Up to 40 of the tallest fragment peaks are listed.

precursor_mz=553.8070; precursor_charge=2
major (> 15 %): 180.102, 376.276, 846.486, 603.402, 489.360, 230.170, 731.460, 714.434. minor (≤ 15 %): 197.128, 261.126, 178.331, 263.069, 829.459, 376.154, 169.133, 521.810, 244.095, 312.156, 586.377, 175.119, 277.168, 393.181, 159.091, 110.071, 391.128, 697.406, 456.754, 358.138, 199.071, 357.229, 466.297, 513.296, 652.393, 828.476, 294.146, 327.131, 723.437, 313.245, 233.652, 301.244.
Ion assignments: 376.276 = y1, 489.360 = y2, 603.402 = y3, 731.460 = y4, 846.486 = y5, 261.126 = b2, 376.154 = b3, 586.377 = y3-NH3, 714.434 = y4-NH3, 828.476 = y5-H2O, 829.459 = y5-NH3, 197.128 = b2-CH4SO, 312.156 = b3-CH4SO, 521.810 = precursor-CH4SO²⁺, 263.069 = int(M[+15.9949]D), 358.138 = int(DQN), 391.128 = int(M[+15.9949]DQ), 230.170 = cleaved tag
ID: LM[+15.9949]DQNLK[+229.1629] [confident]
Calculated monoisotopic mass: 1105.6004 Da | Precursor error: -0.9 ppm | Intensity explained: 67% | Bonds covered: 5 of 6 | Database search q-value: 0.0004 | Precursor neutral mass: 1105.599 Da

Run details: The analysed material came from Homo sapiens. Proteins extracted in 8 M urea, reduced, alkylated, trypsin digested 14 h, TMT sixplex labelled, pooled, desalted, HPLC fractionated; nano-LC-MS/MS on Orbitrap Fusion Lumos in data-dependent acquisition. The sample: material: cultured cells. Protease used: trypsin. Instrument used: Orbitrap Fusion Lumos. Fragmentation used: HCD.